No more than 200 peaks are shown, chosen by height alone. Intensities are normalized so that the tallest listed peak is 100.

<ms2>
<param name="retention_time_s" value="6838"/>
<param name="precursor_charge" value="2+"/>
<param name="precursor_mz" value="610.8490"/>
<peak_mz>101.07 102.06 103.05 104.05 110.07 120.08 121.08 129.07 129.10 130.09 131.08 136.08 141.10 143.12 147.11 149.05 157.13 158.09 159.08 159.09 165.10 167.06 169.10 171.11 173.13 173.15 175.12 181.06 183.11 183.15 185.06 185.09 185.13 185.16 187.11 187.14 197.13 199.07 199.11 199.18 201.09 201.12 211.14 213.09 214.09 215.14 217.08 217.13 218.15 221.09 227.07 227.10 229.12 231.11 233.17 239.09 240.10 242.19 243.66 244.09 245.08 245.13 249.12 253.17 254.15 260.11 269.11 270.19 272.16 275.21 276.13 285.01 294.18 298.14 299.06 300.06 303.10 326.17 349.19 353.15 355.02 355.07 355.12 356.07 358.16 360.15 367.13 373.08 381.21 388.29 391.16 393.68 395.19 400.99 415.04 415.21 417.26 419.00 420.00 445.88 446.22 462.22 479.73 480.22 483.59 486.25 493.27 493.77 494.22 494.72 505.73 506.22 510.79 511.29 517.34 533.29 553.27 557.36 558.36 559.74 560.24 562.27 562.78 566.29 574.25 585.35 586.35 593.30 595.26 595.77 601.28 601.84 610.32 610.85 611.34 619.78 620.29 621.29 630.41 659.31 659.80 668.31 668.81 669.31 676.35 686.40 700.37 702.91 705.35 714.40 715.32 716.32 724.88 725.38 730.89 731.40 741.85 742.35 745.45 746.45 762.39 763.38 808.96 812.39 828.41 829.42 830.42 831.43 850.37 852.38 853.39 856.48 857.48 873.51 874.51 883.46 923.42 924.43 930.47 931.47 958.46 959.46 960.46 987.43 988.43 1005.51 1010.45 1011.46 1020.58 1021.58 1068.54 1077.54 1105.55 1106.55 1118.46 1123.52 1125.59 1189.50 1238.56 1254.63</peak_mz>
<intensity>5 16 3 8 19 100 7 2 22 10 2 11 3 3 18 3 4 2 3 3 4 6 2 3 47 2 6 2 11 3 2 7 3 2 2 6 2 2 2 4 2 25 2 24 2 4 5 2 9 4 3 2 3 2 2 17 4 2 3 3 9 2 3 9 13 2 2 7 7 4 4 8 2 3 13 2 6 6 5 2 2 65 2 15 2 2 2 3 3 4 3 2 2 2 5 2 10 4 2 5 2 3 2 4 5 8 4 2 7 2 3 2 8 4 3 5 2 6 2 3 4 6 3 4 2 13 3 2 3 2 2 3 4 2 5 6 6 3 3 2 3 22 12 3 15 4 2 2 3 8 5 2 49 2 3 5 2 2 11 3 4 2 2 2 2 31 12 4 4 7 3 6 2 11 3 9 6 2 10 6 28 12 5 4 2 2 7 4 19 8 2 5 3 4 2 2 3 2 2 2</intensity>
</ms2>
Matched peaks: Imm-F 120.08, a2 173.13, b2 201.12, y1-H2O 129.10, y8 1020.58, y1 147.11, Imm-E 102.06, y6 745.45, b2-H2O 183.11, y7 873.51, y1-NH3 130.09, y8²⁺ 510.79, y8 M+1 1021.58, Imm-F M+1 121.08, y7-NH3 856.48, Imm-Q 101.07, y8²⁺ M+1 511.29, y3 388.29, y2 275.21, y5 630.41, y4 517.34, y7 M+1 874.51, y6 M+1 746.45, int. FQD 391.16, y7-NH3 M+1 857.48, int. DLE 358.16, b5-NH3 574.25, precursor²⁺ 610.85
Call: SLFQDLELKK
ID confidence: very strong
Could also be: nothing close
PTMs: none; Chemical formula: C56H93N13O17; Bonds covered: 8 of 9; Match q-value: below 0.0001; Protein's organism: Homo sapiens; Residues whose order the peaks leave open: S1-L2

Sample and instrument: The origin of the sample is Homo sapiens. Recorded for this sample: material: brain tissue; clinical group: idiopathic Parkinson's disease. Peptides were generated by digestion with trypsin. Fragmentation: HCD; instrument: Q Exactive HF.